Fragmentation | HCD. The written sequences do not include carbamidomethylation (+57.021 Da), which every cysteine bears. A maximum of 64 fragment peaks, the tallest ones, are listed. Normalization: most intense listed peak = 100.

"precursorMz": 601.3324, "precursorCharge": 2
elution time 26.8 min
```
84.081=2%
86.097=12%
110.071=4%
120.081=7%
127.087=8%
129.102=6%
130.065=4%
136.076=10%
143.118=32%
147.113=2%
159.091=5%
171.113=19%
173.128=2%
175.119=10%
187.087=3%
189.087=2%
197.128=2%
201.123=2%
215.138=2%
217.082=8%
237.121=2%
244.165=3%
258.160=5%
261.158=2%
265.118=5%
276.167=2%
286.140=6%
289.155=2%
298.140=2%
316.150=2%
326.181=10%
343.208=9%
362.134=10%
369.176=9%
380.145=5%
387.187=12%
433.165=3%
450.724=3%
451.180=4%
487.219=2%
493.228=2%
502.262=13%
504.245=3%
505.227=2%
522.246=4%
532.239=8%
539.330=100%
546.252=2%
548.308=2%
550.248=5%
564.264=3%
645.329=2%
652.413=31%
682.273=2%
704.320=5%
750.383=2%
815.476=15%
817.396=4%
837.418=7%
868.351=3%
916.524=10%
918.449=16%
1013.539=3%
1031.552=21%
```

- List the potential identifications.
  AVDTYIPVPAR
Match confidence: 0.99

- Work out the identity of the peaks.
  - 539.330: y5
- 143.118: a2
- 652.413: y6
- 1031.552: y9
- 171.113: b2
- 815.476: y7
- 86.097: L/I immonium
- 387.187: b4
- 136.076: Y immonium
- 175.119: y1
- 326.181: y3-NH3
- 916.524: y8
- 362.134: internal DTY-H2O
- 369.176: b4-H2O
- 343.208: y3
- 217.082: internal DT
- 532.239: b5-H2O
- 286.140: b3
- 380.145: internal DTY
- 550.248: b5
- 265.118: internal TY
- 1013.539: y9-H2O
- 493.228: internal DTYI
- 189.087: internal DT-CO
- 298.140: internal VDT-H2O
- 237.121: internal TY-CO
- 645.329: b6-H2O
- 316.150: internal VDT
- 197.128: internal PV

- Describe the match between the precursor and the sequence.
  Since the calculated m/z is 601.3324, the error works out to 0.0 ppm.

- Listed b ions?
  b2, b3, b4 and b5.